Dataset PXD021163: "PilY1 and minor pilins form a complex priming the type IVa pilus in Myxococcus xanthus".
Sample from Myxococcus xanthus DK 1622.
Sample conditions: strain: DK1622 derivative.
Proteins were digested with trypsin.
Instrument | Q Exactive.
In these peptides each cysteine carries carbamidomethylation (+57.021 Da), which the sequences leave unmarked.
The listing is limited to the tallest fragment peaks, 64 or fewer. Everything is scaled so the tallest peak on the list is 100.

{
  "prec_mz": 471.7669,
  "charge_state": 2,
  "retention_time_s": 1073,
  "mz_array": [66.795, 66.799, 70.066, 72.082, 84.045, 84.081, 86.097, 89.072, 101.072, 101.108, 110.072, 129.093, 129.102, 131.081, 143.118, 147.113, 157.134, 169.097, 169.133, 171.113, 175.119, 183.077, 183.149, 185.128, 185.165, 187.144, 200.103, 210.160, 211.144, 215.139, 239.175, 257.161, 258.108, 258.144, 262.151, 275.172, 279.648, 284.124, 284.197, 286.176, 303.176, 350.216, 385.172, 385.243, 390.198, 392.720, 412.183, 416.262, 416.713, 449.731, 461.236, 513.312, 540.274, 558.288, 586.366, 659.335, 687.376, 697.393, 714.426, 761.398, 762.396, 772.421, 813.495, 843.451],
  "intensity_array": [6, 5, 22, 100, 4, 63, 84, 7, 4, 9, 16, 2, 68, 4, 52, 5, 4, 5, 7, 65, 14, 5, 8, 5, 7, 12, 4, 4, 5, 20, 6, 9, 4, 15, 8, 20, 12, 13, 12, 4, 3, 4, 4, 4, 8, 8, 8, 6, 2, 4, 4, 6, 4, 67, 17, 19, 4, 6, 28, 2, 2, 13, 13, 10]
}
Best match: VALTPADQK
Confidence in the match: 0.99
Modified residues: none
Molecular formula: C41H71N11O14
Precursor error: +1.1 ppm
Intensity explained: 77%
Cleavages seen: 8 of 8
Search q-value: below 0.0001
Taxon: Myxococcus xanthus
Precursor neutral mass: 941.519 Da
Order not fixed by the main ion series: none
Identified fragments: 70.066 imm(P), 72.082 imm(V), 84.045 imm(Q-NH3), 84.081 imm(K-NH3), 86.097 imm(L/I), 101.072 imm(Q), 101.108 imm(K), 129.102 y1-H2O, 143.118 a2, 147.113 y1, 157.134 int AL-CO, 169.097 int PA, 171.113 b2, 185.128 int AL, 187.144 int LT-CO, 215.139 int LT, 257.161 y2-H2O, 258.144 y2-NH3, 275.172 y2, 279.648 y5++, 284.124 int PAD, 284.197 b3, 286.176 int ALT, 385.172 int TPAD, 385.243 b4, 390.198 y3, 412.183 int PADQ, 461.236 y4, 540.274 y5-H2O, 558.288 y5, 659.335 y6, 772.421 y7, 843.451 y8
Another precursor seems to contribute: KVQGILQR, 2+, precursor 471.30. Ions: 175.119 y1, 303.176 y2, 416.262 y3, 586.366 y5, 714.426 y6, 813.495 y7